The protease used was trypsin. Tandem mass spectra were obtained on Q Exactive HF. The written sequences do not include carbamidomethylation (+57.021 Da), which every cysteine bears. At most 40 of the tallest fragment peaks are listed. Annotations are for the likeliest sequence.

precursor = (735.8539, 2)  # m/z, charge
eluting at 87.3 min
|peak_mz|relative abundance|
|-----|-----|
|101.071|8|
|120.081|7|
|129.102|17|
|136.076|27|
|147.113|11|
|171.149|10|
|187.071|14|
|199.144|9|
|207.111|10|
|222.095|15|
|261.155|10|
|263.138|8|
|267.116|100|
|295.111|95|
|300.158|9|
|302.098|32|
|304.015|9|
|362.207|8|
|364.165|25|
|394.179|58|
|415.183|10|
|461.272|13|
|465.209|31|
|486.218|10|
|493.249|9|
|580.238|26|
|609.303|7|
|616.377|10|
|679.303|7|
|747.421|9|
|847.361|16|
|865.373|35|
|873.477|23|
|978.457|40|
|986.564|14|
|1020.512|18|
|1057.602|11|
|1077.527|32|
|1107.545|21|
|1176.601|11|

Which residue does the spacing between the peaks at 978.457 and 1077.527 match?
The gap is 99.070, which matches valine (V), residue mass 99.068.

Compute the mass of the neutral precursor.
First m/z − 1.00728, then × 2: 1469.693 Da.

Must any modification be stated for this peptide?
Nope.

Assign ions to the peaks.
y1+ +K (147.113), y3+ +CG (364.165), y4+ +T (465.209), y5+ +D (580.238), y6+ +V (679.303), y8+ +EG (865.373), y9+ +I (978.457), y10+ +V (1077.527), y11+ +V (1176.601), b2+ +MY (295.111), b3+ +V (394.179), b4+ +V (493.249), b10+ (1107.545), y1-H2O+ (129.102), y8-H2O+ (847.361), a2+ (267.116), internal-VV-CO (171.149), internal-VV (199.144), internal-YV (263.138), internal-IEG (300.158), internal-YVV (362.207), imm. Y (136.076)

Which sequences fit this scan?
MYVVIEGVDTCGK
P(correct): 99%
Likely interfering peptide: DADLALGNAGITVNK [z=2] - b2+ (187.071), y2+ (261.155), b3+ (302.098), b4+ (415.183), y4+ (461.272), b5+ (486.218), y9+ (873.477), y10+ (986.564), y11+ (1057.602)